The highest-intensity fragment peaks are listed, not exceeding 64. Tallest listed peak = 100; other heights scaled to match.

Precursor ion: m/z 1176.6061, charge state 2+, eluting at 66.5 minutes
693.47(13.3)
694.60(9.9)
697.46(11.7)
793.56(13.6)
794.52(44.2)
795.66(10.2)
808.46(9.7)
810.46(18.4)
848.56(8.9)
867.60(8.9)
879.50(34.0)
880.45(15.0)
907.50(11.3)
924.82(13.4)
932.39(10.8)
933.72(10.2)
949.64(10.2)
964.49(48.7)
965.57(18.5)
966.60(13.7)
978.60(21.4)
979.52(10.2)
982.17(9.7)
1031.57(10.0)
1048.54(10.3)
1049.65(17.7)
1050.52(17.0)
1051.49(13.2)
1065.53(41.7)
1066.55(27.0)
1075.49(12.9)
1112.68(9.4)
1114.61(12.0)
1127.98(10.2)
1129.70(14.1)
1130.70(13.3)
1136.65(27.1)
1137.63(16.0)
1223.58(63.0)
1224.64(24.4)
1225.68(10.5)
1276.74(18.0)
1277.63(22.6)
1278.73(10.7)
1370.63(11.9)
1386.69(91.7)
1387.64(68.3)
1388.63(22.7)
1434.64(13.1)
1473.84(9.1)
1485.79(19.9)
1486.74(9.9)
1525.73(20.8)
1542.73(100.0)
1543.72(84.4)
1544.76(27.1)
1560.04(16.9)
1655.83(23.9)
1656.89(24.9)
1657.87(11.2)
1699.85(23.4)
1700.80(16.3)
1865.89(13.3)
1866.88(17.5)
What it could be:
#1 VLC(+57.02)NPIIGVYSATGLNNYDIR: 0.99
PTMs: carbamidomethylation on C3
Calculated monoisotopic mass: 2351.1944 Da
Error: +1.4 ppm
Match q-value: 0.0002
Organism: Trypanosoma cruzi
Measured neutral mass: 2351.198 Da
Order not fixed by the main ion series: V1-N4, P5-I6, N16-R21
Annotation: 697.46 b6, 794.52 y6, 795.66 y6 isotope, 810.46 b7, 867.60 b8, 907.50 y7, 933.72 y17²⁺, 964.49 y8, 965.57 y8 isotope, 1048.54 y9-NH3, 1065.53 y9, 1066.55 y9 isotope, 1112.68 b10-NH3, 1129.70 b10, 1136.65 y10, 1137.63 y10 isotope, 1223.58 y11, 1224.64 y11 isotope, 1370.63 b13-H2O, 1386.69 y12, 1387.64 y12 isotope, 1485.79 y13, 1486.74 y13 isotope, 1525.73 y14-NH3, 1542.73 y14, 1543.72 y14 isotope, 1655.83 y15, 1656.89 y15 isotope, 1865.89 y17, 1866.88 y17 isotope

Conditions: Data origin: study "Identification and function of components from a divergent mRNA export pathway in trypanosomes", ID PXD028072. The sample material stems from Trypanosoma cruzi Dm28c. Affinity-purified proteins were run into 4–12% NuPAGE gel, silver-stained, excised and digested in-gel with trypsin; peptides were analysed by nano LC-MS/MS on C18 with an Orbitrap (data-dependent CID). Protease: trypsin. Measurements were performed with LTQ Orbitrap XL ETD as the instrument. Expect fragment mass errors of up to 0.5 m/z.